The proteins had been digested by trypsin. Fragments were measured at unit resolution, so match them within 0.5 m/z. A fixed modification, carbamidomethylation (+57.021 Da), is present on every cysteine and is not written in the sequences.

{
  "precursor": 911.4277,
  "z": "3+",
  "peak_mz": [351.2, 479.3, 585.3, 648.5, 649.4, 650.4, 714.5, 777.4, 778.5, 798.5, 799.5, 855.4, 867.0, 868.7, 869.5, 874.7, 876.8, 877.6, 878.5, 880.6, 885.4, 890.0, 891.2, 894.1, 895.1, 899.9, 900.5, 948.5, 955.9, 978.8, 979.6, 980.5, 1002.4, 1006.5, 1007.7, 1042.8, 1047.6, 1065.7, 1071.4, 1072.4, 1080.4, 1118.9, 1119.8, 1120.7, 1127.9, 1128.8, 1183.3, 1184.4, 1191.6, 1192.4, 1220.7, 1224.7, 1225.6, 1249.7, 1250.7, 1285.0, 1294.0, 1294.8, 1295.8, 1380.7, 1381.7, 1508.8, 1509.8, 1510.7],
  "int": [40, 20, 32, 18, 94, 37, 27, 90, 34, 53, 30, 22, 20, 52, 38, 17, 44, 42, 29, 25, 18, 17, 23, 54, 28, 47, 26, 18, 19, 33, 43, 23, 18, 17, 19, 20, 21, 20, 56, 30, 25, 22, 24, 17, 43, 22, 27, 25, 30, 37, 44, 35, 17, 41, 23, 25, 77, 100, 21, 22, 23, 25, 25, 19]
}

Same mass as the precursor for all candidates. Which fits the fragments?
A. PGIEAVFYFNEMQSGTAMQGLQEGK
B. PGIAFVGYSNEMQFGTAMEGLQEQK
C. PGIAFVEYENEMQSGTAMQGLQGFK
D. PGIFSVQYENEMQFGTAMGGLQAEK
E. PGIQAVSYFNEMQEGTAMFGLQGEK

Final answer: C, PGIAFVEYENEMQSGTAMQGLQGFK.

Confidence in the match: 0.99
Peak labels:
- 649.4: y6
- 777.4: y7
- 1294.0: b24^2
- 1071.4: b20^2
- 798.5: b14^2
- 868.7: b16-18^2
- 979.6: y9
- 1127.9: b21^2
- 1249.7: b11
- 351.2: y3
- 650.4: y6 iso1
- 1224.7: y12
- 778.5: y7 iso1
- 978.8: b18^2
- 585.3: b6
- 1191.6: b22^2
- 714.5: b7
- 1509.8: b13 iso1
- 1508.8: b13
- 980.5: y9 iso1
- 1381.7: b12 iso1
- 1250.7: b11 iso1
- 1380.7: b12
- 1065.7: y19-18^2
- 1042.8: b19^2
- 479.3: y4
- 1225.6: y12 iso1
- 1006.5: b9